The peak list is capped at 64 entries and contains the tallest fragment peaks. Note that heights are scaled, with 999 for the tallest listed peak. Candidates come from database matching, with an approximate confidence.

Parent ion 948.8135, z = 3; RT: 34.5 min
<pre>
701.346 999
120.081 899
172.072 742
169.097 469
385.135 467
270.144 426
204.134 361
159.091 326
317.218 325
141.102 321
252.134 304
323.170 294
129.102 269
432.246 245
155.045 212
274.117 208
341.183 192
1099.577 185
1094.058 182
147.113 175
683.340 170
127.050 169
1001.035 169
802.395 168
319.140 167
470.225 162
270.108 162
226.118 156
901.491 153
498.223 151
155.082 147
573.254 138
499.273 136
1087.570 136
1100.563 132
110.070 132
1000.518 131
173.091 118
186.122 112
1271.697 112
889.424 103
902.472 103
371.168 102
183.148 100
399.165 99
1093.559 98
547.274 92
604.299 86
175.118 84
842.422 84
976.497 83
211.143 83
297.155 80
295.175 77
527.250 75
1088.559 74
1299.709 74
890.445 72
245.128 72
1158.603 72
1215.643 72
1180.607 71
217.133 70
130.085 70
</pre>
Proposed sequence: GNFPATAWGGTGTVSRGKPLSTPGDDLGK
How sure: 0.99
Monoisotopic mass: 2843.4202 Da
Backbone bonds with an ion: 13 of 28
Measured neutral mass: 2843.419 Da
Labelled peaks: {"y7": 701.346, "F immonium": 120.081, "b2": 172.072, "internal PA": 169.097, "internal PGDD": 385.135, "internal PAT": 270.144, "y2": 204.134, "W immonium": 159.091, "y3": 317.218, "internal PA-CO": 141.102, "internal PAT-H2O": 252.134, "y1-H2O": 129.102, "y4": 432.246, "b2-NH3": 155.045, "internal PATA": 341.183, "y22^2 isotope": 1094.058, "y1": 147.113, "y7-H2O": 683.340, "y8": 802.395, "b3": 319.140, "internal PGD": 270.108, "internal PGDDL": 498.223, "internal PG": 155.082, "y21^2": 1000.518, "internal AT": 173.091, "y2-H2O": 186.122, "y9": 889.424, "internal PL-CO": 183.148, "b4-NH3": 399.165, "y22^2": 1093.559, "y5": 547.274, "y6": 604.299, "internal PL": 211.143, "internal FP": 245.128, "internal FP-CO": 217.133, "y1-NH3": 130.085}

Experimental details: Experimental condition: run type: standard. Fragmented by HCD. No biological sample was used; the peptides were synthesised.